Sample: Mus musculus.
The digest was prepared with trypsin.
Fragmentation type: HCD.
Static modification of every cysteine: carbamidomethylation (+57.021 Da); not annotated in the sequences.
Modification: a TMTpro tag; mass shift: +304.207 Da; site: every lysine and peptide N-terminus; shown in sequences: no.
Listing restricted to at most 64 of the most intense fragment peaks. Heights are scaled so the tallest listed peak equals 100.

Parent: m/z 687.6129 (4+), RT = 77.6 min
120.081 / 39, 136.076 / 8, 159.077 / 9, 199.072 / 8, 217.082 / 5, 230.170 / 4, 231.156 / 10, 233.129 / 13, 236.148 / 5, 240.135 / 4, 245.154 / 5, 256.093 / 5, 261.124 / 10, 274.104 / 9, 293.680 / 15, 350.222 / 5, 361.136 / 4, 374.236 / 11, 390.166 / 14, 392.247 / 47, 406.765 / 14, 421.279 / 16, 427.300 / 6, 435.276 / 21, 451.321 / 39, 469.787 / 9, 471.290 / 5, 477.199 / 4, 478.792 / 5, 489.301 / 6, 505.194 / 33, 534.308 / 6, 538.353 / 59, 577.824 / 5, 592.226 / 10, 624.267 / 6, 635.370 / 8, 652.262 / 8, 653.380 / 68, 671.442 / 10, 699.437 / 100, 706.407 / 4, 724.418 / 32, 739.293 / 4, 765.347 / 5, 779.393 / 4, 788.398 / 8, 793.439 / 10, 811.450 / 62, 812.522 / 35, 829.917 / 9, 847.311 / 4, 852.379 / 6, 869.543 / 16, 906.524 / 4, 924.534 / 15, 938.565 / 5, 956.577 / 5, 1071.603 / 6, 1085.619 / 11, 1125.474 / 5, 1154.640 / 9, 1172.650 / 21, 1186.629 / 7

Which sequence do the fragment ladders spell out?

Neutral precursor mass: 2746.422 Da, from m/z 687.6129 at charge 4+.

Here is the y series, read from the C-terminus and starting from water plus a proton (19.018):
y1 451.321: +432.303 = K(+304.21)
y2 538.353: +87.032 = S
y3 653.380: +115.027 = D
y4 724.418: +71.038 = A
y5 811.450: +87.032 = S
y6 924.534: +113.084 = L/I
y7 1071.603: +147.069 = F
y8 1186.629: +115.026 = D
From the final y ion to the whole peptide (MH+): 1560.80 = an unassigned stretch

b ladder, starting at 1.007 for a proton, read from the N-terminus:
b1 392.247: +391.240 = S with the terminal +304.21
b2 489.301: +97.054 = P
b4 699.437: +210.136 = a gap, perhaps L/I + P
b5 812.522: +113.085 = L/I
b6 869.543: +57.021 = G
b7 956.577: +87.034 = S
b8 1085.619: +129.042 = E
b9 1172.650: +87.031 = S

Given the precursor mass, the b ion at 1172.650 and the y ion at 1186.629 break bonds that are 389.16 apart: an unassigned stretch

These singly charged ions give only part of the sequence: SP(210.136 Da)LGSES(389.16 Da)DFLSADSK. Mass does not tell L from I, so L stands for either.

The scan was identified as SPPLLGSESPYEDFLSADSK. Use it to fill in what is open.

- PL: calculated 210.137, observed 210.136
- PYE: calculated 389.159, observed 389.16
Calculated mass 2746.420 Da; observed 2746.422 Da.

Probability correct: 0.99
Fragment matches: Imm-F at 120.081; Imm-Y at 136.076; int SA at 159.077; int SE-H2O at 199.072; int SE at 217.082; int PY-CO at 233.129; int GSE-H2O at 256.093; int PY at 261.124; int GSE at 274.104; int GSES at 361.136; int PYE at 390.166; b1 at 392.247; int PPLL at 421.279; y1 at 451.321; b2-H2O at 471.290; int ESPY at 477.199; b2 at 489.301; int PYED at 505.194; y2 at 538.353; y3-H2O at 635.370; int PYEDF at 652.262; y3 at 653.380; a4 at 671.442; b4 at 699.437; y4-H2O at 706.407; y4 at 724.418; int PYEDFL at 765.347; y11-H2O²⁺ at 779.393; y11²⁺ at 788.398; y5-H2O at 793.439; y5 at 811.450; b5 at 812.522; b6 at 869.543; y6-H2O at 906.524; y6 at 924.534; b7-H2O at 938.565; b7 at 956.577; y7 at 1071.603; b8 at 1085.619; b9-H2O at 1154.640; b9 at 1172.650; y8 at 1186.629